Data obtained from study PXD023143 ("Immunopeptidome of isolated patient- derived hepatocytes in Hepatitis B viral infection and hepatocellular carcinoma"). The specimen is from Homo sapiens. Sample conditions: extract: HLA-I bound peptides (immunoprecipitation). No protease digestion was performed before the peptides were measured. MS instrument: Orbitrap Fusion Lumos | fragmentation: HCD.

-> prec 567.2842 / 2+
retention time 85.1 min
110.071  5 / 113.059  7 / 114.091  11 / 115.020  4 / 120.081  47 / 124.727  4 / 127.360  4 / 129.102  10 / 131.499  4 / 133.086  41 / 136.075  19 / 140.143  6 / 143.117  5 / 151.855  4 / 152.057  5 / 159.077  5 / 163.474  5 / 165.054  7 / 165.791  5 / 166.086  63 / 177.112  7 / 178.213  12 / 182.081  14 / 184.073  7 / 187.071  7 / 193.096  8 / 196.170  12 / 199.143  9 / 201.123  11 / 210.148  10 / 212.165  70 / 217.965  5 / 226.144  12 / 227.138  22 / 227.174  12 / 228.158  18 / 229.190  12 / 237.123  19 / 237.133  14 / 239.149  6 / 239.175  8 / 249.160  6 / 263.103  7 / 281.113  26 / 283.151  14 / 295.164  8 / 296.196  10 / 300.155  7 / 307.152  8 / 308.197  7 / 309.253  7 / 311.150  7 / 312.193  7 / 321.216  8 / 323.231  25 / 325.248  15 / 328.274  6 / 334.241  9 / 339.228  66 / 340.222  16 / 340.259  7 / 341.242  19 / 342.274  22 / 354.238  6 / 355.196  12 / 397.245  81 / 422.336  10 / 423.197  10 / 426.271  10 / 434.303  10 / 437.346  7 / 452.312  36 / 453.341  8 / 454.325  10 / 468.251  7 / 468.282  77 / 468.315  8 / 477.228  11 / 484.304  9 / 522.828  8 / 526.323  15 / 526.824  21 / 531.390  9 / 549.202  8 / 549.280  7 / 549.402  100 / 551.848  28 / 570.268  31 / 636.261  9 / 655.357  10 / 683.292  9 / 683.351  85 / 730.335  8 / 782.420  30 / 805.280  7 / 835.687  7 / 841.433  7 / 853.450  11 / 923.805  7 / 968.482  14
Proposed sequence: HVADFLVADF
Match probability: 0.99
Could also be: none close
Elemental formula: C54H76N12O15 | Theoretical neutral mass: 1132.5553 Da | Precursor error: -1.3 ppm | Cleavages seen: 7 of 9 | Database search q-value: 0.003 | Protein: Ketohexokinase (KHK, P50053) | Protein positions: 67-76 | Species: Homo sapiens | Observed mass: 1132.554 Da
Peak annotations: 683.351 b6, 166.086 y1, 120.081 Imm-F, 570.268 b5, 782.420 b7, 281.113 y2, 968.482 b9, 237.133 b2, 853.450 b8, 655.357 a6, 423.197 b4, 263.103 y2-H2O, 110.071 Imm-H